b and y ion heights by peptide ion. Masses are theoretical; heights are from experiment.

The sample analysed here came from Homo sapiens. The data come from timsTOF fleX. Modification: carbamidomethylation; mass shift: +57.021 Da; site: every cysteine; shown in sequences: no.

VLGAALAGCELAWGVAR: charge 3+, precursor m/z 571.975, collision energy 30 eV
    772.446 (29) y7+
    901.489 (100) y8+
    942.471 (12) b10+
    1055.555 (31) b11+
    1061.520 (30) y9+

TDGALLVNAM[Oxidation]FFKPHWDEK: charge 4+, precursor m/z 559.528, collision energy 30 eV
    577.262 (76) y4+
    761.392 (15) b14++
    783.364 (74) y12++
    811.373 (17) y6+
    832.898 (86) y13++
    889.440 (100) y14++
    939.468 (80) y7+
    1086.537 (23) y8+
    1233.605 (41) y9+

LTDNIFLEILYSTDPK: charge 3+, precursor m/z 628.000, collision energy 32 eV
    823.420 (28) y7+
    936.504 (13) y8+
    946.488 (100) b8+
    1059.572 (50) b9+
    1065.546 (48) y9+
    1172.656 (14) b10+
    1178.630 (10) y10+

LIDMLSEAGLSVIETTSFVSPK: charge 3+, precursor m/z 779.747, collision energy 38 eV
    704.390 (19) y13++
    765.414 (23) y7+
    802.401 (10) b7+
    866.462 (19) y8+
    873.439 (28) b8+
    930.460 (31) b9+
    932.999 (15) y18++
    995.504 (100) y9+
    998.519 (32) y19++
    1043.544 (11) b10+
    1108.589 (40) y10+
    1112.574 (47) y21++
    1130.576 (4) b11+
    1229.645 (4) b12+

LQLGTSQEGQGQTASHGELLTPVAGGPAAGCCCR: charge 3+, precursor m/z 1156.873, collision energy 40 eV
    857.436 (19) b8+
    905.422 (92) b18++
    951.359 (46) y8+
    961.964 (21) b19++
    991.953 (98) y19++
    1018.506 (84) b20++
    1065.402 (17) y10+
    1069.030 (100) b21++
    1308.157 (16) b27++

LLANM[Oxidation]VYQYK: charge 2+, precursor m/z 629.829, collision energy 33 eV
    821.423 (14) b7+
    847.402 (100) y6+
    949.481 (35) b8+
    961.445 (38) y7+
    1032.482 (15) y8+

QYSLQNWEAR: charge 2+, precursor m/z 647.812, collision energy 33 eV
    803.379 (65) y6+
    916.464 (13) y7+
    920.426 (29) b7+
    1003.496 (100) y8+
    1166.559 (20) y9+

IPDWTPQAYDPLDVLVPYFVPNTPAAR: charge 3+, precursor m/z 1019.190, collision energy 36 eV
    909.446 (100) b8+
    972.526 (80) y9+
    1072.510 (41) b9+
    1232.642 (16) y11+

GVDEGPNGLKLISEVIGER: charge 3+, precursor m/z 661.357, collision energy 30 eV
    902.494 (74) y8+
    913.486 (18) y17++
    967.484 (46) b10+
    1015.578 (100) y9+
    1080.568 (37) b11+

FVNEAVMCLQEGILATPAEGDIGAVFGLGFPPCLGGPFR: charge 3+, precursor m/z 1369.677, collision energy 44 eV
    903.451 (39) y8+
    931.493 (36) y18++
    951.406 (41) b8+
    989.006 (14) y19++
    1000.503 (100) y9+
    1017.517 (8) y20++
    1064.490 (7) b9+
    1082.038 (40) y21++
    1147.572 (24) y10+
    1166.083 (31) y23++
    1192.549 (30) b10+
    1204.593 (34) y11+
    1216.607 (43) y24++

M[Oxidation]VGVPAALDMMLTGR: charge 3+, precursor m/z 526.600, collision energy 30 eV
    642.328 (14) b7+
    708.353 (59) y6+
    823.380 (15) y7+
    870.439 (100) b9+
    936.464 (18) y8+

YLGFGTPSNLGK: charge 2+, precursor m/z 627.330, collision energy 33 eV
    538.266 (4) b5+
    639.314 (21) b6+
    736.366 (18) b7+
    920.484 (21) y9+
    937.441 (10) b9+
    977.505 (100) y10+
    1050.526 (15) b10+
    1090.589 (12) y11+

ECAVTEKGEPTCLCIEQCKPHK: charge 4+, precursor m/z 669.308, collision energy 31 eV
    835.894 (100) y13++
    926.451 (55) y7+
    939.408 (87) b16++
    1003.437 (97) b17++
    1039.535 (77) y8+